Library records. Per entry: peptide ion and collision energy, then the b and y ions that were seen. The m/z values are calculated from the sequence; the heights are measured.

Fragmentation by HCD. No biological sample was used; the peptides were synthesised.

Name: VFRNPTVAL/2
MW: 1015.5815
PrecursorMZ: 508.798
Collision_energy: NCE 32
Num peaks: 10
132.102 45 y1
203.139 100 y2
358.198 19 b6++
407.732 15 b7++
443.251 7 b8++
517.288 10 b4
715.389 46 b6
770.452 23 y7
814.457 97 b7
885.494 40 b8

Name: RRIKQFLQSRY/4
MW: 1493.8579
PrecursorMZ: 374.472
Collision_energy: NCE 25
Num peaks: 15
182.081 3 y1
277.140 2 y4++
277.177 10 b6+++
277.698 2 b4++
314.871 7 b7+++
338.182 3 y2
341.727 9 b5++
357.558 3 b8+++
415.261 35 b6++
425.214 59 y3
438.602 2 b10+++
471.803 19 b7++
535.833 2 b8++
553.273 100 y4
666.357 5 y5

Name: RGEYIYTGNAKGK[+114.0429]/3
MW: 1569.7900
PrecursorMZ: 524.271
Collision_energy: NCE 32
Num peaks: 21
261.156 5 y1
316.180 2 y5++
318.177 7 y2
343.172 8 b3
391.695 1 b6++
395.214 3 y7++
442.219 4 b7++
446.272 9 y3
506.236 52 b4
517.309 10 y4
619.320 100 b5
631.352 25 y5
655.828 3 b12++
688.374 32 y6
782.383 39 b6
789.421 23 y7
883.431 4 b7
940.452 4 b8
952.485 6 y8
1054.495 2 b9
1125.532 3 b10

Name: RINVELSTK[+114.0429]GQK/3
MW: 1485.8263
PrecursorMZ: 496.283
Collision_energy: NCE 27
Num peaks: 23
147.113 8 y1
242.156 1 b4++
270.192 2 b2
275.171 2 y2
306.677 11 b5++
332.193 18 y3
338.193 7 y5++
363.219 3 b6++
381.709 13 y6++
384.235 21 b3
406.735 5 b7++
438.251 8 y7++
483.304 56 b4
574.331 19 y4
612.346 100 b5
670.868 2 b11++
675.378 28 y5
725.430 31 b6
762.410 61 y6
812.462 8 b7
875.495 28 y7
913.510 5 b8
1004.537 4 y8